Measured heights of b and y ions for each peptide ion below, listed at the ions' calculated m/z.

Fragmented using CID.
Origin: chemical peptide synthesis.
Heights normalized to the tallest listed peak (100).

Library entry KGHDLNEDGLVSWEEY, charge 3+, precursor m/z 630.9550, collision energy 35
182.081:3 "y1"
311.124:3 "y2"
440.166:2 "y3"
540.259:11 "b10++"
589.794:10 "b11++"
713.278:5 "y5"
726.349:8 "b13++"
790.871:37 "b14++"
812.346:1 "y6"
855.392:100 "b15++"
1079.512:2 "b10"

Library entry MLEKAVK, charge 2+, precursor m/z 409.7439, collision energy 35
147.113:15 "y1"
245.132:27 "b2"
246.181:6 "y2"
317.218:8 "y3"
344.224:15 "y6++"
374.174:15 "b3"
445.313:17 "y4"
502.269:4 "b4"
573.307:8 "b5"
574.356:100 "y5"
672.375:33 "b6"
687.440:52 "y6"

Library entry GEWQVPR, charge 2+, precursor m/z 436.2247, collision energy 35
175.119:2 "y1"
187.071:16 "b2"
272.172:45 "y2"
343.193:100 "y5++"
371.240:26 "y3"
373.151:14 "b3"
407.714:11 "y6++"
499.299:23 "y4"
501.209:11 "b4"
600.278:31 "b5"
685.378:41 "y5"
697.330:2 "b6"

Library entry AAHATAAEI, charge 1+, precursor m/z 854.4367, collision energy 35
280.140:2 "b3"
351.178:6 "b4"
452.225:8 "b5"
523.262:24 "b6"
575.304:1 "y6"
594.299:55 "b7"
712.362:17 "y7"
723.342:100 "b8"

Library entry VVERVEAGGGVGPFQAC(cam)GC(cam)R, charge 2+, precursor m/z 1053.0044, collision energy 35
328.187:5 "b3"
392.171:8 "y3"
477.754:5 "b10++"
484.288:23 "b4"
527.288:5 "b11++"
552.202:10 "y4"
583.356:28 "b5"
604.325:3 "b13++"
623.239:18 "y5"
633.279:5 "y12++"
661.790:5 "y13++"
697.309:10 "y14++"
712.399:46 "b6"
741.889:5 "b15++"
751.297:13 "y6"
761.830:10 "y15++"
777.407:5 "b16++"
783.436:18 "b7"
811.364:8 "y16++"
840.457:10 "b8"
857.422:5 "b17++"
885.933:10 "b18++"
889.415:100 "y17++"
897.479:21 "b9"
898.366:15 "y7"
953.936:15 "y18++"
954.500:33 "b10"
965.949:8 "b19++"
995.419:26 "y8"
1003.470:18 "y19++"
1110.590:23 "b12"
1151.508:15 "y10"
1208.530:21 "y11"
1265.551:26 "y12"
1322.573:49 "y13"
1354.711:13 "b14"
1393.610:79 "y14"
1482.770:18 "b15"
1522.653:31 "y15"
1553.807:13 "b16"
1621.721:21 "y16"
1713.838:10 "b17"
1930.890:13 "b19"

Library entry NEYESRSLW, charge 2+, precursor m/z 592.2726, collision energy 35
205.097:40 "y1"
244.093:17 "b2"
318.181:6 "y2"
389.198:2 "y6++"
390.170:6 "b6++"
405.213:6 "y3"
407.156:19 "b3"
433.686:5 "b7++"
470.730:6 "y7++"
490.228:12 "b8++"
535.251:8 "y8++"
536.199:12 "b4"
561.314:11 "y4"
623.231:8 "b5"
648.346:18 "y5"
777.389:24 "y6"
779.332:12 "b6"
866.364:9 "b7"
940.452:52 "y7"
979.448:100 "b8"

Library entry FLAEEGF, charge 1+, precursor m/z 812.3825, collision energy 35
261.160:8 "b2"
332.197:10 "b3"
352.150:8 "y3"
461.239:42 "b4"
481.193:14 "y4"
552.230:28 "y5"
590.282:85 "b5"
647.304:100 "b6"
665.314:9 "y6"